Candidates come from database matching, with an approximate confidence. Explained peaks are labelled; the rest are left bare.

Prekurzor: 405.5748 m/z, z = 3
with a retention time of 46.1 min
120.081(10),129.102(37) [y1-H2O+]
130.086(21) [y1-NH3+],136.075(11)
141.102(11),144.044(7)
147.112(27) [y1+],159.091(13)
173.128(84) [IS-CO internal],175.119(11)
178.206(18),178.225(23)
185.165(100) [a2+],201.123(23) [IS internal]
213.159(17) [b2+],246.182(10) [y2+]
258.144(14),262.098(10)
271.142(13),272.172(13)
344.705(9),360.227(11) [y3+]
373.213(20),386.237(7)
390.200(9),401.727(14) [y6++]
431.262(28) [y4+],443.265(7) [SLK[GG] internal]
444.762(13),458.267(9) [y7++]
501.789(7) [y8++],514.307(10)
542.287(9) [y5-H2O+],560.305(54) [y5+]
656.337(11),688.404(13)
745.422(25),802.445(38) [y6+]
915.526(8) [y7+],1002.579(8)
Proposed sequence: VISLK[GG]EANVK
Assignment confidence: almost certain
PTMs: a diglycine remnant of ubiquitin on K5
Molecular formula: C53H95N15O17
Precursor mass error: -0.4 ppm
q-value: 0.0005
Protein match: Mitochondrial import receptor subunit TOM70 (TOMM70, O94826)
Taxon: Homo sapiens
Neutral mass: 1213.703 Da

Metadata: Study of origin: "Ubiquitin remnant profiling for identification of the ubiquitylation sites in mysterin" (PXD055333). Material from Homo sapiens was analysed. Experimental condition: strain: HEK293T; material: cells; genotype: mysterin RING finger mutant (H4014N) overexpression; extract: K-ε-GG ubiquitin remnant peptide enrichment. Digest: trypsin. Which instrument and fragmentation? Orbitrap Fusion Lumos and HCD.